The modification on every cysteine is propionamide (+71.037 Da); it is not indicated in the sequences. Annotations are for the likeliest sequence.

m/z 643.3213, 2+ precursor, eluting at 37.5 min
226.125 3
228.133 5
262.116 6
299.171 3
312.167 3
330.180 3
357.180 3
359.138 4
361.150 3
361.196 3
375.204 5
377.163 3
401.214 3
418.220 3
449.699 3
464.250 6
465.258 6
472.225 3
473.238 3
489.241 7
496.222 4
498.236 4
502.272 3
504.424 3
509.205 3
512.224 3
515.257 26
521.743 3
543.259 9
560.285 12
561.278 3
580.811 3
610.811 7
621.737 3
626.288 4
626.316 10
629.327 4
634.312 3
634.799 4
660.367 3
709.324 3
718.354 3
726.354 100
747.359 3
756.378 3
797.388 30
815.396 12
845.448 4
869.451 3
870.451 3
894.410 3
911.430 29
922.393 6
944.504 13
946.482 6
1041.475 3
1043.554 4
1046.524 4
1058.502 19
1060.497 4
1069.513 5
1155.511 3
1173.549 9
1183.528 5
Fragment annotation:
mz,ion
515.257,y4
726.354,y6
797.388,y7
911.430,y8
1058.502,y9
228.133,b2
375.204,b3
489.241,b4
560.285,b5
498.236,y4-NH3
709.324,y6-NH3
894.410,y8-NH3
1041.475,y9-NH3
1155.511,y10-NH3
472.225,b4-NH3
543.259,b5-NH3
634.312,parent-H2O++
634.799,parent-NH3++
262.116,int. NF
Proposed peptide: INFNAPNPQDR
Assignment confidence: 99%
Competing matches: none
PTMs: none | Formula: C55H84N18O18 | Monoisotopic mass: 1284.6211 Da | Bonds covered: 5 of 10 | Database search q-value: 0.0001 | Protein's organism: Homo sapiens | Stretches of unproven order: I1-N2, P6-N7, P8-R11

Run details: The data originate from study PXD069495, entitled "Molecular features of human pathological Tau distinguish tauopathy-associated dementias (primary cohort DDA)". Biological source: Homo sapiens. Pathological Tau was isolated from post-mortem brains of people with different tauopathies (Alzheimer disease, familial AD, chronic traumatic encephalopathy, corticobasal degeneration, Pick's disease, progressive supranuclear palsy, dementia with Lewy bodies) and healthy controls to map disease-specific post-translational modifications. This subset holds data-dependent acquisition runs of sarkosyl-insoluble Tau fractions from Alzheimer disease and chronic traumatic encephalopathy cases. Conditions of this sample: material: cerebral cortex; clinical group: Alzheimer disease; extract: sarkosyl-insoluble fraction. The protease here was trypsin. Acquired on timsTOF Pro.